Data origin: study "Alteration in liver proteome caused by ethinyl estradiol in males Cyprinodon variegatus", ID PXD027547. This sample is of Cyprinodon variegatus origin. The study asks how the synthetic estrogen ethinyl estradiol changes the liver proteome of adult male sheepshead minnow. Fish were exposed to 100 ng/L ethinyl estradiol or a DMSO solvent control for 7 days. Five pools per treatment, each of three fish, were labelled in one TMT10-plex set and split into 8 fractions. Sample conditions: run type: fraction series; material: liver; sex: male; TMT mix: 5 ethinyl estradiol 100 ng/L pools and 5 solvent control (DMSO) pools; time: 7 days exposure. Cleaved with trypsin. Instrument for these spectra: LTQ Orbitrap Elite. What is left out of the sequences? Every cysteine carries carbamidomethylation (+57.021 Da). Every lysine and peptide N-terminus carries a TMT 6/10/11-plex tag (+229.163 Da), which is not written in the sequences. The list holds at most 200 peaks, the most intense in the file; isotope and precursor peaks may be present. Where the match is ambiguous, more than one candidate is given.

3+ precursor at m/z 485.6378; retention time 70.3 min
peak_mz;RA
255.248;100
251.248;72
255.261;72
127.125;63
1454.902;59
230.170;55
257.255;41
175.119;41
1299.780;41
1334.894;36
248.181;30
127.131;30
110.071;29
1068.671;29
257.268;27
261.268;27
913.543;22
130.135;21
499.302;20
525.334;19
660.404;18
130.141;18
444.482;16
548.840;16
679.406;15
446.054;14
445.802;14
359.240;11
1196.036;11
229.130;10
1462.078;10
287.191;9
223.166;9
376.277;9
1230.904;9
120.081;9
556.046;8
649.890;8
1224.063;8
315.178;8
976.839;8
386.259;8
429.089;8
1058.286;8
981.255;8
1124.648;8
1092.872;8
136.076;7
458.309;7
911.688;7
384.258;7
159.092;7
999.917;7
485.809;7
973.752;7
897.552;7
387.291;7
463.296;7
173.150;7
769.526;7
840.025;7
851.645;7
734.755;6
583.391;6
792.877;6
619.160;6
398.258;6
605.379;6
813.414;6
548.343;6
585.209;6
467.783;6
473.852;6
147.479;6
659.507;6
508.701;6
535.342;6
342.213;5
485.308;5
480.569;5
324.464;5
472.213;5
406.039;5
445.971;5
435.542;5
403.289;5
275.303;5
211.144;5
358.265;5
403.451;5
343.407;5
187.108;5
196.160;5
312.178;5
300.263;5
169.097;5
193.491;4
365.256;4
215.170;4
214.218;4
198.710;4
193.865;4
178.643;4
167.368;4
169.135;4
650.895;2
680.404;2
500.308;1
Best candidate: GVRPGVTTVLAR
ID confidence: 0.99
PTMs: only the fixed ones | Calculated mass: 1453.8932 Da | Share of listed intensity explained: 32% | Protein match: DnaJ homolog subfamily C member 11 (A0A3Q2CDM9) | Precursor neutral mass: 1453.892 Da | Order not shown by the fragments: P4-V6
Annotation: 127.125 [reporter]; 127.131 [reporter]; 130.135 [reporter]; 130.141 [reporter]; 175.119 [y1]; 229.130 [y2-NH3]; 230.170 [tag ion]; 287.191 [b1]; 342.213 [y3-NH3]; 358.265 [a2]; 359.240 [y3]; 386.259 [b2]; 398.258 [b6++]; 458.309 [y4]; 499.302 [b8++]; 525.334 [b3-NH3]; 548.840 [b9++]; 605.379 [b10++]; 660.404 [y6]; 679.406 [b5-NH3]; 680.404 [b5-NH3 isotope]; 913.543 [y9]; 1454.902 [prec]